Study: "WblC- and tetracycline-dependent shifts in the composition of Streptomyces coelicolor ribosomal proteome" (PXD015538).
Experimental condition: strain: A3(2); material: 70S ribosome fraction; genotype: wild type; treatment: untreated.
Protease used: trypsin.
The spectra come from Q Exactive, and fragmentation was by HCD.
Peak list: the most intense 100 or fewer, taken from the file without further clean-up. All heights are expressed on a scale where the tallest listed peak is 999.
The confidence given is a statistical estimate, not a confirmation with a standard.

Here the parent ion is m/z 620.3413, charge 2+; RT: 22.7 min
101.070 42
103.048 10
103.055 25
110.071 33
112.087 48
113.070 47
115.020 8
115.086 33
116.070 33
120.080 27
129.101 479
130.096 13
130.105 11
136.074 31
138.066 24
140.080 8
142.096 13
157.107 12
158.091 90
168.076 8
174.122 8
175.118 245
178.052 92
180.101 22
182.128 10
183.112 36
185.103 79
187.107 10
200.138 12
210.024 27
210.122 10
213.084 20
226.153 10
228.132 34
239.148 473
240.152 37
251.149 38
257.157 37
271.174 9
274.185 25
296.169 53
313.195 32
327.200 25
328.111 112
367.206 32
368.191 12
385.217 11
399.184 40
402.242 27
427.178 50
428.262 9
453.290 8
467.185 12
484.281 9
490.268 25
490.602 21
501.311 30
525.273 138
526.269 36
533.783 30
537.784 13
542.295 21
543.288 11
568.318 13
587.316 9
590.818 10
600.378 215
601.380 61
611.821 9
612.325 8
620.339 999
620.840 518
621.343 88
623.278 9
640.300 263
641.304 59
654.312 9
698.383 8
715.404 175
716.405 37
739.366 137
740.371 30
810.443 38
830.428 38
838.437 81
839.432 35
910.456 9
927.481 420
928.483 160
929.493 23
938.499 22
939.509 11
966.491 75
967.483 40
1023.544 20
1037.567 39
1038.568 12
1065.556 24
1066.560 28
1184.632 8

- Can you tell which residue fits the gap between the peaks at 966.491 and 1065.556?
  The interval measures 99.065 and matches valine (V), residue mass 99.068.

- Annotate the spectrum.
  620.339 = p 2+ | 620.840 = p 2+ isotope | 129.101 = a1 | 927.481 = y8 | 640.300 = b5 | 175.118 = y1 | 600.378 = y5 | 715.404 = y6 | 928.483 = y8 isotope | 525.273 = b4 | 739.366 = b6 | 328.111 = int(PDD) | 158.091 = y1-NH3 | 621.343 = p 2+ 2nd isotope | 838.437 = b7 | 966.491 = b8 | 601.380 = y5 isotope | 641.304 = b5 isotope | 296.169 = b2-NH3 | 427.178 = int(PDDV) | 112.087 = imm. R-NH3 | 101.070 = imm. Q | 1037.567 = a9 | 830.428 = y7 | 810.443 = a7 | 257.157 = y2-NH3 | 716.405 = y6 isotope | 228.132 = int(VQ) | 313.195 = b2 | 740.371 = b6 isotope | 501.311 = y4 | 533.783 = y9-NH3 2+ | 1066.560 = y9-NH3 | 402.242 = y3 | 327.200 = int(VVQ) | 274.185 = y2 | 1065.556 = b9 | 929.493 = y8 2nd isotope | 938.499 = a8 | 542.295 = y9 2+ | 213.084 = int(PD) | 157.107 = y1-H2O | 1038.568 = a9 isotope | 200.138 = int(VQ-CO) | 130.105 = a1 isotope | 385.217 = y3-NH3 | 939.509 = a8 isotope | 623.278 = b5-NH3 | 611.821 = p-NH3 2+ | 484.281 = y4-NH3 | 910.456 = y8-NH3 | 698.383 = y6-NH3 | 612.325 = p-NH3 2+ isotope

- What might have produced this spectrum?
  * [+57.0215]-VRPDDVVQVR - 85%

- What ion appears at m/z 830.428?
  m/z 830.428 is identified as y7, representing the last 7 residues (DDVVQVR), charge 1+.